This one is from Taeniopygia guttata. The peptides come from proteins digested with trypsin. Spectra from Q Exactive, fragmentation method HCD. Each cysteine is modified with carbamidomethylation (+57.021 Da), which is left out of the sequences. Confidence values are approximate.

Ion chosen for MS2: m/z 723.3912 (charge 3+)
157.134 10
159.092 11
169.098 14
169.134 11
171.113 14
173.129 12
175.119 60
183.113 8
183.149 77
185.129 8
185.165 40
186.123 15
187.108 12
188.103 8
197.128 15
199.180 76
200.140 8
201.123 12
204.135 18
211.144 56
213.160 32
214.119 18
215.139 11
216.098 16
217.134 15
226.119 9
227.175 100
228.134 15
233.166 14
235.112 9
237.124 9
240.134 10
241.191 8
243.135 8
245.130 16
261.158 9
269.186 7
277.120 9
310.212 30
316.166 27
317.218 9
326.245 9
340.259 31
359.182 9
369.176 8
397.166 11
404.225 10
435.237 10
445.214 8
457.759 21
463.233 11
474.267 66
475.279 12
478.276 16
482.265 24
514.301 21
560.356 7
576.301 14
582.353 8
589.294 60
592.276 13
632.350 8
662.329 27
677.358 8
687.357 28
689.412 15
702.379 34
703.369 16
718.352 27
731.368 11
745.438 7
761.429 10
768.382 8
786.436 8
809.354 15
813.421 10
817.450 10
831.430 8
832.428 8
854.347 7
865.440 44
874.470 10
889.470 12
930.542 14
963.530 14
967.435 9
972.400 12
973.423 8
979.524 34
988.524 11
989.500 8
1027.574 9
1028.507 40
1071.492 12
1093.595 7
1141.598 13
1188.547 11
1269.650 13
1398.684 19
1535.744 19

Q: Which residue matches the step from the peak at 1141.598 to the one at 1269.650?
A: The spacing comes out at 128.052. That corresponds to glutamine (Q), residue mass 128.059.

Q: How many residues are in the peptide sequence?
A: It has 18 residues.

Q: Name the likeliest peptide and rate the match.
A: LPPIVLHEQLYYLN(+0.98)GLER
How sure: high, 99%
Other contenders: none

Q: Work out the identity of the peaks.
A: 175.119 y1, 183.149 a2, 211.144 b2, 310.212 internal PIV, 326.245 internal IVL, 474.267 y4, 514.301 b9^2, 560.356 internal PIVLH, 589.294 y5, 702.379 y6, 768.382 y12^2, 865.440 y7, 979.524 y16^2, 988.524 b17-H2O^2, 1028.507 y8, 1141.598 y9, 1269.650 y10, 1398.684 y11, 1535.744 y12

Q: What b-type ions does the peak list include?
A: b2 and b9.

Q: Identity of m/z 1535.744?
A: At m/z 1535.744: y12, corresponding to the last 12 residues (HEQLYYLNGLER), charge 1+.